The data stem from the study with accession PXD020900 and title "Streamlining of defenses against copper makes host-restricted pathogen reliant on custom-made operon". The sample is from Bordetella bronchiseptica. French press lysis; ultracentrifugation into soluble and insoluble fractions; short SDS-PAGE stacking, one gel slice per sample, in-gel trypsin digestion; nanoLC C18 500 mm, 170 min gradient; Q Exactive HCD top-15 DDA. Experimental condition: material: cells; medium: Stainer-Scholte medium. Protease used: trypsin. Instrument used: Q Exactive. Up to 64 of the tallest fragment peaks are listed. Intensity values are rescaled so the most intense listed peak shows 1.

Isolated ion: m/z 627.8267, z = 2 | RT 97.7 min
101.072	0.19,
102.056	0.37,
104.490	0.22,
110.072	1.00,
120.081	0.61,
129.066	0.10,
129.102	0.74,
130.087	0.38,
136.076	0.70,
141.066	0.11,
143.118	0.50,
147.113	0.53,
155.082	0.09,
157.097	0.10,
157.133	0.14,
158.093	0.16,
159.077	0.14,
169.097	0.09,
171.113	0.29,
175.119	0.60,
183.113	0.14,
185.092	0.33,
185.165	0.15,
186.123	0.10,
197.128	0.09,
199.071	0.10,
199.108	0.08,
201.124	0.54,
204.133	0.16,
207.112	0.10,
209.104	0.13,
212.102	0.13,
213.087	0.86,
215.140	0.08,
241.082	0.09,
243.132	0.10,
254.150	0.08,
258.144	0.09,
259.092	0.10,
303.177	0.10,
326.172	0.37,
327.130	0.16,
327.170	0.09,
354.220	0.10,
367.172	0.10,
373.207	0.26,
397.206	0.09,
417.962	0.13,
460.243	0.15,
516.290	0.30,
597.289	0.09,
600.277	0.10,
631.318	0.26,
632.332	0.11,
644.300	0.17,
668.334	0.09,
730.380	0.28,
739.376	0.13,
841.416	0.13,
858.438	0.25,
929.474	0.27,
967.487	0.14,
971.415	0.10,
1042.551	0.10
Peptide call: PDLAQVDVQNR [high, 99%]
Mods: none
Formula: C52H87N17O19
Error: +1.9 ppm
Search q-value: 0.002
Protein: Efflux pump membrane transporter (L490_3194, A0ABR4R9F6)
Observed mass: 1253.639 Da
Specificity: one end was not made by the enzyme
Annotation:
175.119	y1
516.290	y4
631.318	y5
730.380	y6
858.438	y7
929.474	y8
1042.551	y9
213.087	b2
326.172	b3
397.206	b4
739.376	b7
158.093	y1-17
841.416	y7-17
185.092	a2
101.072	Imm-Q